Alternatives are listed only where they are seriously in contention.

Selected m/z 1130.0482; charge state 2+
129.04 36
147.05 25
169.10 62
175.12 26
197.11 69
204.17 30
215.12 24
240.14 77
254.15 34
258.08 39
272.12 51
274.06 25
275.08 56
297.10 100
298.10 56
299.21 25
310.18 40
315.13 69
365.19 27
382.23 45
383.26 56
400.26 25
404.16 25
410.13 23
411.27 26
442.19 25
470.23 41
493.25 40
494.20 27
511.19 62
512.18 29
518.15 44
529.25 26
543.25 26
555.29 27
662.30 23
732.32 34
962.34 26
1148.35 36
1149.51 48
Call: EQGLTPVLC(+57.02)IGETEAE(+14.02)NEAGK
Conf.: 0.80
Other possibilities: none in contention
Precursor neutral mass: 2258.082 Da
Assignments:
- 129.04: y1-H2O
- 147.05: y1
- 204.17: y2
- 240.14: b2-H2O
- 258.08: b2
- 275.08: y3
- 297.10: b3-H2O
- 315.13: b3
- 400.26: a4
- 404.16: y4
- 410.13: b4-H2O
- 411.27: b4-NH3
- 511.19: b5-H2O
- 518.15: y5
- 529.25: b5
- 732.32: y7
- 962.34: y9
- 1148.35: y11

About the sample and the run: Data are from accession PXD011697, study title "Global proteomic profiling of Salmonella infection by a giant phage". Organism(s): Salmonella phage SPN3US. Recorded for this sample: material: cells; medium: M9CA medium with glucose. The digestion used trypsin. Source instrument: Orbitrap Fusion Lumos. Expect fragment mass errors of up to 0.5 m/z.